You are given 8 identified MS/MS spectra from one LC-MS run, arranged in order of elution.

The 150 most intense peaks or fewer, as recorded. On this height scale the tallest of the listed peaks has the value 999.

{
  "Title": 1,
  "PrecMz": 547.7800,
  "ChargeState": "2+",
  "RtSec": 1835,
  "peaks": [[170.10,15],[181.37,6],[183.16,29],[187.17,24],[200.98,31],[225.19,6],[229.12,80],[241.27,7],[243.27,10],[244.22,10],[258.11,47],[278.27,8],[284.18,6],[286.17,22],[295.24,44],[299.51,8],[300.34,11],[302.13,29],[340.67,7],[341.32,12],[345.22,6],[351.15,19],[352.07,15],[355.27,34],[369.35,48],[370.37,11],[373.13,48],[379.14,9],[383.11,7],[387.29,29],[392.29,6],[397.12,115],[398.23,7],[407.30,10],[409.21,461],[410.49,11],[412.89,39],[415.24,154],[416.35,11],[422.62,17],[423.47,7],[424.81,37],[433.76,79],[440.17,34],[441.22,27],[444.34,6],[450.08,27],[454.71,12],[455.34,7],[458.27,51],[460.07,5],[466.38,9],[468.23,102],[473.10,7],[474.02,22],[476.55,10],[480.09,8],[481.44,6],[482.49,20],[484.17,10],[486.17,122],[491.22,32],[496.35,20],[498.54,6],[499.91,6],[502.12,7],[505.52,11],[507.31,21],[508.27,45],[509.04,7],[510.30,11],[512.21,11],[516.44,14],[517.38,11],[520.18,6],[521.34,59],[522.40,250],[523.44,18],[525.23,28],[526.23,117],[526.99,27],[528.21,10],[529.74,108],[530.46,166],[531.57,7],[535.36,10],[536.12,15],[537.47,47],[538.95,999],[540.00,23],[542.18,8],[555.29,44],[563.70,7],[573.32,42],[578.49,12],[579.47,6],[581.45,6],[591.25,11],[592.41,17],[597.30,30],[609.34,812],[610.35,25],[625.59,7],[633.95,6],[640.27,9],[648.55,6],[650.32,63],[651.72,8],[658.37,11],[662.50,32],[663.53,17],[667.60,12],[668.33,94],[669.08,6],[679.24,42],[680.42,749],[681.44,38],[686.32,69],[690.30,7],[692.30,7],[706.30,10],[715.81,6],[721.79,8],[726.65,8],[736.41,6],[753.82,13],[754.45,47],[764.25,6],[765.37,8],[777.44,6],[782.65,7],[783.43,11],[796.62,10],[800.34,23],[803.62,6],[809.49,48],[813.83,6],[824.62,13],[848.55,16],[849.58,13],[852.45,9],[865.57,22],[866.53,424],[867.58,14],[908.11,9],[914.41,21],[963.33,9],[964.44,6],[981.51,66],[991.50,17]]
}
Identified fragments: 229.12 = b2, 258.11 = a3, 286.17 = b3, 295.24 = y2, 387.29 = a4, 397.12 = b4-H2O, 398.23 = b4-H2O+i, 409.21 = y3, 415.24 = b4, 416.35 = b4+i, 433.76 = y8²⁺, 458.27 = a5, 468.23 = b5-H2O, 486.17 = b5, 522.40 = y4, 523.44 = y4+i, 538.95 = precursor-H2O²⁺, 555.29 = b6-H2O, 573.32 = b6, 609.34 = y5, 610.35 = y5+i, 662.50 = y6-H2O, 663.53 = y6-H2O+i, 668.33 = b7-H2O, 680.42 = y6, 681.44 = y6+i, 686.32 = b7, 800.34 = b8, 809.49 = y7, 866.53 = y8, 867.58 = y8+i, 914.41 = b9, 981.51 = y9
Peptide: LDGEASINNR[+6.0201] (confidence 0.99)
Elemental formula: C37[13C]6H73N15O18; Calculated mass: 1093.5459 Da; Explained intensity: 71%; From protein: Activator of 90 kDa heat shock protein ATPase homolog 1 (Ahsa1, Q8BK64); Residues: 64-73

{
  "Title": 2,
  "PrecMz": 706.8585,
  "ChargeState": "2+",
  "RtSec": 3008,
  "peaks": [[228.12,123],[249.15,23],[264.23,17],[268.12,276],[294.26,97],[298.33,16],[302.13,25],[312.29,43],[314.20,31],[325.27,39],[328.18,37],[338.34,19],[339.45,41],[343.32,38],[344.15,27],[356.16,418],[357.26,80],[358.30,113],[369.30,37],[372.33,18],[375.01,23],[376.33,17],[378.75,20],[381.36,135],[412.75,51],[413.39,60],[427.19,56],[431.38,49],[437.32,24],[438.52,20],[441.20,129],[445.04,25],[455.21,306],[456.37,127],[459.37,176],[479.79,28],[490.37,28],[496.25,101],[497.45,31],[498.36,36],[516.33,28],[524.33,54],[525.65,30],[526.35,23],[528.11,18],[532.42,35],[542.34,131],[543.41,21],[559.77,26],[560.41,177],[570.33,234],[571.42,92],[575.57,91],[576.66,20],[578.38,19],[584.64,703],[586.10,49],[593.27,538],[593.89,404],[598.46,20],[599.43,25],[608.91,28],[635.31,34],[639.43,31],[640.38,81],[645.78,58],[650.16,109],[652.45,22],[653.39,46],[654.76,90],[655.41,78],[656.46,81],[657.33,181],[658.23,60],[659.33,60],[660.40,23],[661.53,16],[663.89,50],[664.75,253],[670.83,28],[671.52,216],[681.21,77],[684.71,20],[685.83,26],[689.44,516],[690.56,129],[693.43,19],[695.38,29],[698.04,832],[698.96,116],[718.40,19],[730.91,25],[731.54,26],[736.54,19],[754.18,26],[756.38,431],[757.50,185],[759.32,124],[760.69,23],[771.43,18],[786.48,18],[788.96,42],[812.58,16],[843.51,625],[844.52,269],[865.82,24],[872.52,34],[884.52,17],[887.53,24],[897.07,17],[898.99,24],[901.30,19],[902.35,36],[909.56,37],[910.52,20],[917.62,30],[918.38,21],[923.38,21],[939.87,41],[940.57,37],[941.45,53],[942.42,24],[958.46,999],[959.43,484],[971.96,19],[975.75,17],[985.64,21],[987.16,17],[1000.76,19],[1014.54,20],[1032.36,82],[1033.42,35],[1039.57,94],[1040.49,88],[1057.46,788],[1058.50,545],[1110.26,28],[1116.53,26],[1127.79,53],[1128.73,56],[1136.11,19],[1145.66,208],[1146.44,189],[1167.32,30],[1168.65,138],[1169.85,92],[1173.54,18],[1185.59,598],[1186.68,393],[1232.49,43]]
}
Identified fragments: 228.12 = b2, 268.12 = y2, 328.18 = a3, 356.16 = b3, 357.26 = b3+i, 381.36 = y3, 427.19 = a4, 437.32 = b4-H2O, 455.21 = b4, 456.37 = b4+i, 496.25 = y4, 497.45 = y4+i, 542.34 = a5, 570.33 = b5, 571.42 = b5+i, 593.27 = y10²⁺, 640.38 = b6-NH3, 657.33 = b6, 658.23 = b6+i, 659.33 = y5, 660.40 = y5+i, 698.04 = precursor-H2O²⁺, 756.38 = y6, 757.50 = y6+i, 843.51 = y7, 844.52 = y7+i, 941.45 = y8-NH3, 942.42 = y8-NH3+i, 958.46 = y8, 959.43 = y8+i, 1014.54 = b9-H2O, 1032.36 = b9, 1033.42 = b9+i, 1039.57 = y9-H2O, 1057.46 = y9, 1058.50 = y9+i, 1145.66 = b10, 1168.65 = y10-NH3, 1169.85 = y10-NH3+i, 1185.59 = y10, 1186.68 = y10+i, 1232.49 = b11
Peptide: NIQVDSPYDISR[+6.0201] (confidence 0.99)
Elemental formula: C54[13C]6H95N17O22; Calculated mass: 1411.7039 Da; Explained intensity: 61%; From protein: Dolichyl-diphosphooligosaccharide--protein glycosyltransferase subunit 1 (Rpn1, Q91YQ5); Residues: 381-392

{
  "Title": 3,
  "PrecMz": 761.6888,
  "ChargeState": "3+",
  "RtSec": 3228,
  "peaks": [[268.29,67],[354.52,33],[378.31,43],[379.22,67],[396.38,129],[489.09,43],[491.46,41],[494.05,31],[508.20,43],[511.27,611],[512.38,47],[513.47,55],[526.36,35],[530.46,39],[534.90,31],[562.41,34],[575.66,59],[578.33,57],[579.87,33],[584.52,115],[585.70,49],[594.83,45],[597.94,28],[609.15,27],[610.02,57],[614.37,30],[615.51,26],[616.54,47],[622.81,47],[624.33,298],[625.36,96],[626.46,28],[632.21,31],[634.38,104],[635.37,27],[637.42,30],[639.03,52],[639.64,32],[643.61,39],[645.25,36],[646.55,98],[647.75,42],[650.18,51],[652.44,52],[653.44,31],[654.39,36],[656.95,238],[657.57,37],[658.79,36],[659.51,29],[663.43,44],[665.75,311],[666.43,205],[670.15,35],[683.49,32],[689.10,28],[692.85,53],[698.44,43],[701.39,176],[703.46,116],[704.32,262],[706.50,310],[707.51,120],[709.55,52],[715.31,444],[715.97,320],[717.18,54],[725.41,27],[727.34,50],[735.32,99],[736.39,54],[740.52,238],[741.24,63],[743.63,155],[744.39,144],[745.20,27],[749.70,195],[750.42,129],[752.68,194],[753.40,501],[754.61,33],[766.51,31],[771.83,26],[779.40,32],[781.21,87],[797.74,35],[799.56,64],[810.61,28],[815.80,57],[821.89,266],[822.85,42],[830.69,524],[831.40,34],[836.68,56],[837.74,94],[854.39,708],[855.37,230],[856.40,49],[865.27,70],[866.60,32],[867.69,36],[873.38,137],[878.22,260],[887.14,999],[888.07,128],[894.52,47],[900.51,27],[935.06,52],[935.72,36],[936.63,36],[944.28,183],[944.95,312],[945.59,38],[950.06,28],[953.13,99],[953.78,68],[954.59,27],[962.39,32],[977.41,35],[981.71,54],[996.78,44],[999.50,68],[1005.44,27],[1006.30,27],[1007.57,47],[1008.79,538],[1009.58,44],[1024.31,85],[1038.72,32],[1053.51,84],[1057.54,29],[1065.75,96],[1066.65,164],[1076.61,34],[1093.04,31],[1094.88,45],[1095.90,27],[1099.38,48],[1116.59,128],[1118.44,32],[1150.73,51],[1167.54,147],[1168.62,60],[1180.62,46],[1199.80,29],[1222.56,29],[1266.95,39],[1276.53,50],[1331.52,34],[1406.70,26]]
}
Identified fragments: 508.20 = b5, 511.27 = y4, 512.38 = y4+i, 584.52 = b11²⁺, 624.33 = y5, 625.36 = y5+i, 656.95 = b12-H2O²⁺, 665.75 = b12²⁺, 703.46 = y11²⁺, 706.50 = b13-H2O²⁺, 715.31 = b13²⁺, 735.32 = y6-H2O, 753.40 = y6, 830.69 = b15²⁺, 854.39 = y7, 855.37 = y7+i, 887.14 = b16²⁺, 944.28 = b17²⁺, 1007.57 = b10, 1008.79 = b18²⁺, 1024.31 = y18²⁺, 1116.59 = y9, 1167.54 = b11, 1168.62 = b11+i, 1276.53 = y10
Peptide: VHSPSGALEEC[+57.0215]YVTEIDQDK[+6.0201] (confidence 0.99)
Elemental formula: C90[13C]6H149N25O37S; Calculated mass: 2282.0468 Da; Explained intensity: 46%; From protein: Filamin-A (Flna, Q8BTM8); Residues: 2368-2387

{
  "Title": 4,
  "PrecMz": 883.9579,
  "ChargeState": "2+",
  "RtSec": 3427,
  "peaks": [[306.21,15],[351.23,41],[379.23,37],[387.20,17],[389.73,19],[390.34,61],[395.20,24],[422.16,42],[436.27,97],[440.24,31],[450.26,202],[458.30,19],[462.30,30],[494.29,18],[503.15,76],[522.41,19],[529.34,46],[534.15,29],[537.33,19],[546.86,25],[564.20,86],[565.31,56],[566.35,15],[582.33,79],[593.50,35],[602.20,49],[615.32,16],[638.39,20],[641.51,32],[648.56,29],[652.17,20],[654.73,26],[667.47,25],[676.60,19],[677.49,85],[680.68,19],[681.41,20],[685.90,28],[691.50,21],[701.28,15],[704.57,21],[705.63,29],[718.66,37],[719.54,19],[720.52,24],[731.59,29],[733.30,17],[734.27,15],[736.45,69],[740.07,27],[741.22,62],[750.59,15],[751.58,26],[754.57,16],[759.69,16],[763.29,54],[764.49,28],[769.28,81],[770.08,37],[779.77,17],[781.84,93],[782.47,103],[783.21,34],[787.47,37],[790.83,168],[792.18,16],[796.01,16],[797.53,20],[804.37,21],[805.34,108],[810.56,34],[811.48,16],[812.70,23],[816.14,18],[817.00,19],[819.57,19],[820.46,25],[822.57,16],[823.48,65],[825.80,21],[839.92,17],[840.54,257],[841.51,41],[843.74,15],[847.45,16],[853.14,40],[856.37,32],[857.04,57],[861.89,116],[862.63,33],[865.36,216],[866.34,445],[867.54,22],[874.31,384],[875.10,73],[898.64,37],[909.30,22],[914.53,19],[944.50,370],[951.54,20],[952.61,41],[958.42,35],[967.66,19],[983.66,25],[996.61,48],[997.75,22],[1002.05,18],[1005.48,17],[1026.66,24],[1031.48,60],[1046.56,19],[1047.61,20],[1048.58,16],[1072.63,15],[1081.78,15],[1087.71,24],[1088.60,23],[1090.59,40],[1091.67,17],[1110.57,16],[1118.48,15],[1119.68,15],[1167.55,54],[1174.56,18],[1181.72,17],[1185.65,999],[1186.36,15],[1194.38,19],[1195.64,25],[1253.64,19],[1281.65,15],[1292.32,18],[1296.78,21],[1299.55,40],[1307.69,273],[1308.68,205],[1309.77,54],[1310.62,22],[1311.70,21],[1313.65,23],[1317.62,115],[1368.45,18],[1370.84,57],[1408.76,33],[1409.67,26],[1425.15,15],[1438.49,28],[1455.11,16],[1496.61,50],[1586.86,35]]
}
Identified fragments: 379.23 = b4-H2O, 436.27 = b5-H2O, 450.26 = y4, 564.20 = b6-H2O, 582.33 = b6, 677.49 = y7, 685.90 = y15²⁺, 736.45 = b8, 790.83 = y17²⁺, 805.34 = b9-H2O, 823.48 = b9, 944.50 = y10, 1090.59 = b12, 1091.67 = b12+i, 1185.65 = y13, 1296.78 = y14-NH3, 1313.65 = y14, 1317.62 = b15, 1370.84 = y15, 1586.86 = b18
Peptide: EGPLGQPGSPGLGGLPGDR[+6.0201] (confidence 0.99)
Elemental formula: C69[13C]6H121N23O26; Calculated mass: 1765.9054 Da; Explained intensity: 33%; From protein: Collagen alpha-2(IV) chain (Col4a2, P08122); Residues: 845-863

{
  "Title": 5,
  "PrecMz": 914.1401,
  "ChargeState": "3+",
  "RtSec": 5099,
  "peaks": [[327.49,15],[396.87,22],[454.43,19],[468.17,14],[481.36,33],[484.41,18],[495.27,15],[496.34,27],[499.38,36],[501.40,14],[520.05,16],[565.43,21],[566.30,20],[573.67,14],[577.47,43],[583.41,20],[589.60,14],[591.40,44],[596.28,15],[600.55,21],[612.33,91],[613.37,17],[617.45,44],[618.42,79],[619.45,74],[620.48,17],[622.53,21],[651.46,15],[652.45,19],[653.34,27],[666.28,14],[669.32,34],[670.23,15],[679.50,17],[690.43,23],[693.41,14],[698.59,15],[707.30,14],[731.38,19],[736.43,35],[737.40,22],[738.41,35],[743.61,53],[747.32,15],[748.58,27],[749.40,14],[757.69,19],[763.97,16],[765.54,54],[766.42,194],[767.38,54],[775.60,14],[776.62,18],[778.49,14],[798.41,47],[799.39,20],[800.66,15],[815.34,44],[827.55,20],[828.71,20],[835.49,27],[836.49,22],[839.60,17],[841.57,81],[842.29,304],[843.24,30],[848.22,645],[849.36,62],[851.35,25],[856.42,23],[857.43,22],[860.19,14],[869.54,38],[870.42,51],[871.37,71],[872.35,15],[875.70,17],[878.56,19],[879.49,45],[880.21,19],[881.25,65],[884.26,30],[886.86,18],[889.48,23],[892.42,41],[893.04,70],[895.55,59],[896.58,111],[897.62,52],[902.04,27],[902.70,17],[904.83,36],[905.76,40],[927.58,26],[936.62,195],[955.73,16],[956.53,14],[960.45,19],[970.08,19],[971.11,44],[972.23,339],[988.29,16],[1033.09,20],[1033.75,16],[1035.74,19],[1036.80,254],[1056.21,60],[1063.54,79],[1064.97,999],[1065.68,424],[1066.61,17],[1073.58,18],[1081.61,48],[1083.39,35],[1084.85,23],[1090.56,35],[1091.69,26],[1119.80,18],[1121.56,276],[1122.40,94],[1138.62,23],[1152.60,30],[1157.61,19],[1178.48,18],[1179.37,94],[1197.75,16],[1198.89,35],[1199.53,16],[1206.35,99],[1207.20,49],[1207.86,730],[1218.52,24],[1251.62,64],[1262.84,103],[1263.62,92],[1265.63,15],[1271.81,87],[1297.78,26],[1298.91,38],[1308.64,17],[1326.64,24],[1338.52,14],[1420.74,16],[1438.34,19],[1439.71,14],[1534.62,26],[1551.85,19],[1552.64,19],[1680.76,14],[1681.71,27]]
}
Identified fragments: 499.38 = b5, 612.33 = b6, 613.37 = b6+i, 618.42 = y6, 669.32 = b7, 670.23 = b7+i, 798.41 = b8, 799.39 = b8+i, 841.57 = a9, 842.29 = y24-H2O³⁺, 848.22 = y24³⁺, 869.54 = b9, 879.49 = y16²⁺, 936.62 = y17²⁺, 972.23 = y18²⁺, 1036.80 = y19²⁺, 1064.97 = y20²⁺, 1121.56 = y21²⁺ or b21-H2O²⁺, 1179.37 = y22²⁺, 1207.86 = y23²⁺, 1262.84 = y24-H2O²⁺, 1271.81 = y24²⁺, 1326.64 = b13
Peptide: VVQGDIGEANEDVTQIVEILHSGPSK[+6.0201] (confidence 0.99)
Elemental formula: C111[13C]6H192N32O43; Calculated mass: 2739.4022 Da; Explained intensity: 52%; From protein: ATP-dependent RNA helicase DDX42 (Ddx42, Q810A7); Residues: 459-484

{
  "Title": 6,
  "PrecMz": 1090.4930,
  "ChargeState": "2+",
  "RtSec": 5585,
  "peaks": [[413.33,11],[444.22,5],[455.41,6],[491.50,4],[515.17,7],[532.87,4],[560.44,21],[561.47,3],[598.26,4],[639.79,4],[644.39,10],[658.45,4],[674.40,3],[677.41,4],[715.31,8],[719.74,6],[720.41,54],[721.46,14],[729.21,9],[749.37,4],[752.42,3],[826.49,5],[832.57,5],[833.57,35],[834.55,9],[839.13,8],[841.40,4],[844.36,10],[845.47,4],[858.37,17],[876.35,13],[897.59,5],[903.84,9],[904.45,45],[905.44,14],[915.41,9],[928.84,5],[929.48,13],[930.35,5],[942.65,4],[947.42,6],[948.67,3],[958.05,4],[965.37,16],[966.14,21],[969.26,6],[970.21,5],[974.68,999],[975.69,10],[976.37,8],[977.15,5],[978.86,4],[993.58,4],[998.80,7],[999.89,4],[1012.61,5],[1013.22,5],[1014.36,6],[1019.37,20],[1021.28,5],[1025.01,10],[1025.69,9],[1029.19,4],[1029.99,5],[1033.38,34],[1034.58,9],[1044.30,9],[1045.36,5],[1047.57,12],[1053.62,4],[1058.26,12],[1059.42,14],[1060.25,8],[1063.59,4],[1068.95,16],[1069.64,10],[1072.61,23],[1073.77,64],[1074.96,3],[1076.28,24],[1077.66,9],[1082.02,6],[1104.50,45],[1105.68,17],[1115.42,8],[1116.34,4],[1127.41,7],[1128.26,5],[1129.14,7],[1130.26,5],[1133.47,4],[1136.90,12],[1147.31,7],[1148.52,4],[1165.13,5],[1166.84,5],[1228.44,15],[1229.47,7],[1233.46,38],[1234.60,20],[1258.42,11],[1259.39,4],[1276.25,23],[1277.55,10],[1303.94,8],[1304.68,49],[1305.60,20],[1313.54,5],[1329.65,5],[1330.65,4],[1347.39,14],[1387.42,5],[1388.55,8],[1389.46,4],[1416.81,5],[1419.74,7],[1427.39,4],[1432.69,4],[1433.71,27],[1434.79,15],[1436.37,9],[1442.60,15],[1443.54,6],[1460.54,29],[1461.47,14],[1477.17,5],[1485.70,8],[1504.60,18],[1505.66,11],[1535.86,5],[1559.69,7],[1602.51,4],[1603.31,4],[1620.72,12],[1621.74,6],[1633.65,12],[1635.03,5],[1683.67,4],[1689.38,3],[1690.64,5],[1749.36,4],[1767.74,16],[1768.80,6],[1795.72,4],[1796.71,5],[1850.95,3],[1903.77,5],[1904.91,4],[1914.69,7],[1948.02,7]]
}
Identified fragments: 560.44 = y4, 561.47 = y4+i, 720.41 = y5, 721.46 = y5+i, 833.57 = y6, 834.55 = y6+i, 904.45 = y7, 905.44 = y7+i, 974.68 = y17²⁺, 1033.38 = y8, 1076.28 = b10, 1104.50 = y9, 1105.68 = y9+i, 1233.46 = y10, 1234.60 = y10+i, 1276.25 = b12, 1304.68 = y11, 1305.60 = y11+i, 1433.71 = y12, 1434.79 = y12+i, 1460.54 = b14, 1461.47 = b14+i
Peptide: MTPGC[+57.0215]EAEAEAEALC[+57.0215]FFIK[+6.0201] (confidence 0.99)
Elemental formula: C88[13C]6H144N22O31S3; Calculated mass: 2178.9731 Da; Explained intensity: 61%; From protein: Fatty acid synthase (Fasn, P19096); Residues: 2348-2366

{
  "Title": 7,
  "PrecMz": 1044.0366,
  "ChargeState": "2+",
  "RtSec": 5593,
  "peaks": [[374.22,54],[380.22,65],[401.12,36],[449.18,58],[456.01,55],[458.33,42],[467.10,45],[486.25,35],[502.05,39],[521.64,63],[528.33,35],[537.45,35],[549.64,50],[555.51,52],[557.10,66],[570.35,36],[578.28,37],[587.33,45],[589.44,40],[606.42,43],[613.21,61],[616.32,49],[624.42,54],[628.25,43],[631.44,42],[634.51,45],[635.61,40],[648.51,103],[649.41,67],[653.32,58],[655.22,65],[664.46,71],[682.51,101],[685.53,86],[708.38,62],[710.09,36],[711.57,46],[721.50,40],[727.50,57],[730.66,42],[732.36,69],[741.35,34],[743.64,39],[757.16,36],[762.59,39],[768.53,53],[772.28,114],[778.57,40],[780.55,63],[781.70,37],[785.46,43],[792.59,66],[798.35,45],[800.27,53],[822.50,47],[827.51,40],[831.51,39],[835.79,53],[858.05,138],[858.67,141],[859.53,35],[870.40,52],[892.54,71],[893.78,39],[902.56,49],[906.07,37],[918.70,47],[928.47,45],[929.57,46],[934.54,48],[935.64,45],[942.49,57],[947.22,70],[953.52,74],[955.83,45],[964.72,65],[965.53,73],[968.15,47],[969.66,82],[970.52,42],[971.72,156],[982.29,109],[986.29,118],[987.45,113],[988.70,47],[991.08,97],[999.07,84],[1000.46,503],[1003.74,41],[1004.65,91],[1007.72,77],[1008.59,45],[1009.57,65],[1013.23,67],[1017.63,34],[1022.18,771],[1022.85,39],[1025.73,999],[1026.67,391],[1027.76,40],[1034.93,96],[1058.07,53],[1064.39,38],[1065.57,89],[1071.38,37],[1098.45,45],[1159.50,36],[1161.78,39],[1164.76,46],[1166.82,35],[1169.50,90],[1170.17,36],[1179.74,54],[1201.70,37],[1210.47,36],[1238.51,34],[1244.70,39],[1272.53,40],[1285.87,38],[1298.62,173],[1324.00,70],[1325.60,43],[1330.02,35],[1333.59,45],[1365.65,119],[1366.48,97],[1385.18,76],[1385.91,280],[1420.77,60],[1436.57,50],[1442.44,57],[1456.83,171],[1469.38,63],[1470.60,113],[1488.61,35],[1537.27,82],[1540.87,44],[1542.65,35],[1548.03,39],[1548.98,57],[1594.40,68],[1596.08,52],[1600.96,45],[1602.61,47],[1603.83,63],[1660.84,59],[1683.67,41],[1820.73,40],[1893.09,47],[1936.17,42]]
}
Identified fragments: 380.22 = y3, 1004.65 = y9-H2O, 1022.18 = y9, 1034.93 = precursor-H2O²⁺, 1065.57 = b10, 1169.50 = y10, 1298.62 = y11, 1385.91 = y12, 1456.83 = y13, 1603.83 = y14
Peptide: LPSSVFASEFEEDVGLLNK[+6.0201] (confidence 0.99)
Elemental formula: C88[13C]6H145N21O32; Calculated mass: 2086.0566 Da; Explained intensity: 17%; From protein: Protein LTV1 homolog (Ltv1, Q6NSQ7); Residues: 108-126

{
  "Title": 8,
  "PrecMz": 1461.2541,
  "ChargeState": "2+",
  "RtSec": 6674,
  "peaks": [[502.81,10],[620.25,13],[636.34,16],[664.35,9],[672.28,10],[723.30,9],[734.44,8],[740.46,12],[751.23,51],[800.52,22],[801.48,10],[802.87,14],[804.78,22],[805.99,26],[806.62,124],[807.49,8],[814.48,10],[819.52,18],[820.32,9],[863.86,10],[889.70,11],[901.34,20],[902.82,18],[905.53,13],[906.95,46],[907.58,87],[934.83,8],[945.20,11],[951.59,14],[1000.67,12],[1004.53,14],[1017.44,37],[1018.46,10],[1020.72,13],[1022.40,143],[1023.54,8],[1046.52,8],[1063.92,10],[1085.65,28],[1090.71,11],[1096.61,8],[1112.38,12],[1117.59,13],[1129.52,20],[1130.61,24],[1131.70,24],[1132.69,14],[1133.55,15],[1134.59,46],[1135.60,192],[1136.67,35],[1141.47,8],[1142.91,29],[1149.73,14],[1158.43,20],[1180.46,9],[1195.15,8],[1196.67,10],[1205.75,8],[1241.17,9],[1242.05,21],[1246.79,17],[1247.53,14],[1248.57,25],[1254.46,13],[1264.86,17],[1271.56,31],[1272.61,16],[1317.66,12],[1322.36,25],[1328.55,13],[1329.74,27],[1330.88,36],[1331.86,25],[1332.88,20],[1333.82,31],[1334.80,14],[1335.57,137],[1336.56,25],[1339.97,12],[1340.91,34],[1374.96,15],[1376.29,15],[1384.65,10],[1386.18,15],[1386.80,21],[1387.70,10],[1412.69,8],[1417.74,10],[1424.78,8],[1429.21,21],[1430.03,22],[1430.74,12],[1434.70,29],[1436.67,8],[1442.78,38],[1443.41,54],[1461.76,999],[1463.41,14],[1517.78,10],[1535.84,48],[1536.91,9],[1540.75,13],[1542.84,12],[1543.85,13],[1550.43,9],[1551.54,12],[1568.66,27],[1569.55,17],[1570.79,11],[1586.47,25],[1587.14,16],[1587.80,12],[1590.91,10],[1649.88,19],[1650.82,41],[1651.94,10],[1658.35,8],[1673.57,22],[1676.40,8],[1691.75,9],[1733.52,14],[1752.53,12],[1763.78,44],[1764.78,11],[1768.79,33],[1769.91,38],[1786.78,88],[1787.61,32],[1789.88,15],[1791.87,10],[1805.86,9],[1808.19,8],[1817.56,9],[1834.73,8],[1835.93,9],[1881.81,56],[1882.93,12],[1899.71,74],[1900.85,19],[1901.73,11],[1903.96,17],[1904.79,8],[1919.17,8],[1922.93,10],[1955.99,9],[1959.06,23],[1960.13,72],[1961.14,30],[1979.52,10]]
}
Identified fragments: 620.25 = b5-H2O, 723.30 = a6, 751.23 = b6, 806.62 = y8, 807.49 = y8+i, 907.58 = y9, 945.20 = b8-NH3, 1004.53 = y10-H2O, 1022.40 = y10, 1023.54 = y10+i, 1117.59 = y11-H2O, 1130.61 = a10, 1135.60 = y11, 1136.67 = y11+i, 1141.47 = b10-NH3, 1142.91 = y22²⁺, 1158.43 = b10, 1242.05 = y24²⁺, 1248.57 = y12, 1254.46 = b11-NH3, 1271.56 = b11, 1272.61 = b11+i, 1317.66 = y13-H2O, 1322.36 = y25²⁺, 1335.57 = y13, 1336.56 = y13+i, 1386.80 = b12, 1387.70 = b12+i, 1430.74 = y14-H2O, 1517.78 = y15-H2O, 1535.84 = y15, 1536.91 = y15+i, 1568.66 = b14-H2O, 1569.55 = b14-H2O+i, 1650.82 = y16, 1651.94 = y16+i, 1673.57 = b15, 1763.78 = y17, 1764.78 = y17+i, 1768.79 = b16-H2O, 1786.78 = b16, 1787.61 = b16+i, 1881.81 = b17-H2O, 1899.71 = b17, 1900.85 = b17+i, 1960.13 = y19, 1961.14 = y19+i
Peptide: FMC[+57.0215]AQLPNPVLDSISIIDTPGILSGEK[+6.0201] (confidence 0.99)
Elemental formula: C123[13C]6H211N31O41S2; Calculated mass: 2920.5021 Da; Explained intensity: 41%; From protein: EH domain-containing protein 1 (Ehd1, Q9WVK4); Residues: 136-162

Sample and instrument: The origin of the sample is Mus musculus. Experimental condition: strain: TtT/GF; material: cultured cells; silac mix: vehicle (light) and SB431542 TGFβ receptor I inhibitor (heavy); fraction: fraction 2. Digestion: trypsin. Tandem mass spectra were obtained on LTQ Orbitrap. MS2 resolution: low (0.5 m/z tolerance).